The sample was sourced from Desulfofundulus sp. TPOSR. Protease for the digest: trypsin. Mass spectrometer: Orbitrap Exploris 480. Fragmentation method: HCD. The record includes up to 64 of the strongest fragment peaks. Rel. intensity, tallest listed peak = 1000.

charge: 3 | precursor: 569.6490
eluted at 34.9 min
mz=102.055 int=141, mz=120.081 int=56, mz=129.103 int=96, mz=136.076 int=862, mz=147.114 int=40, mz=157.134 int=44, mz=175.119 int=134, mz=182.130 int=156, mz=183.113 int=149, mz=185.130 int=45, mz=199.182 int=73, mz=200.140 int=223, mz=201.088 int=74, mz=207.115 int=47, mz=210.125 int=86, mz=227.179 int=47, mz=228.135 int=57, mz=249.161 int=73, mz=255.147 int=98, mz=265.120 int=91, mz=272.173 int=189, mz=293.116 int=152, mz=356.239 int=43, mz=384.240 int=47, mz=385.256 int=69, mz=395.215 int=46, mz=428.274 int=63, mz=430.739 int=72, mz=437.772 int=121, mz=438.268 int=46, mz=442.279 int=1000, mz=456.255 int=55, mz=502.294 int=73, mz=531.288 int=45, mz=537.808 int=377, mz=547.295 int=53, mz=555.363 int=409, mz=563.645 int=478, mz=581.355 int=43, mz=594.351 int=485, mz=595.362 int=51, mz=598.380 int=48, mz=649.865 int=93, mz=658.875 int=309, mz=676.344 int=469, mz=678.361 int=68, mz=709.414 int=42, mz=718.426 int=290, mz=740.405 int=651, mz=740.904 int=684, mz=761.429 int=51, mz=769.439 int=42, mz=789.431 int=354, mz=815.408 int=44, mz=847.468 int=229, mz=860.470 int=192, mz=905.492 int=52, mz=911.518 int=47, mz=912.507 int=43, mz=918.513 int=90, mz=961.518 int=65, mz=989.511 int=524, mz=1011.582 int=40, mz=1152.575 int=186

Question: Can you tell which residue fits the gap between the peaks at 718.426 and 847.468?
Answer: The match is glutamate (E): gap 129.042, residue mass 129.043.

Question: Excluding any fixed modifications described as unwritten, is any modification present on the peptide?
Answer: No, none.

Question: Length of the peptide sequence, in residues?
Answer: Peptide length = 14 residues.

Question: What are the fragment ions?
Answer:
102.055,immonium E
136.076,immonium Y
157.134,int LA-CO
175.119,y1
185.130,int LA
200.140,int QV-CO
201.088,int AE
228.135,int QV
255.147,y2-NH3
265.120,int YE-CO
272.173,y2
293.116,int YE
356.239,a3
384.240,b3
385.256,y3
395.215,b6++
430.739,b7++
442.279,y4
547.295,b4
555.363,y5
563.645,precursor-H2O+++
676.344,b5
718.426,y6
761.429,a6
789.431,b6
847.468,y7
860.470,b7
918.513,y8
961.518,a8
989.511,b8
1152.575,b9

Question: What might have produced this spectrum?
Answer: {"RQVYELAEYLGIPR": "99%"}

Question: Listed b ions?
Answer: b3, b4, b5, b6, b7, b8 and b9.

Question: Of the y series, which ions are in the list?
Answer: y1, y2, y3, y4, y5, y6, y7 and y8.

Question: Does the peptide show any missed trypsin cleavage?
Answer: n = 1; after R1.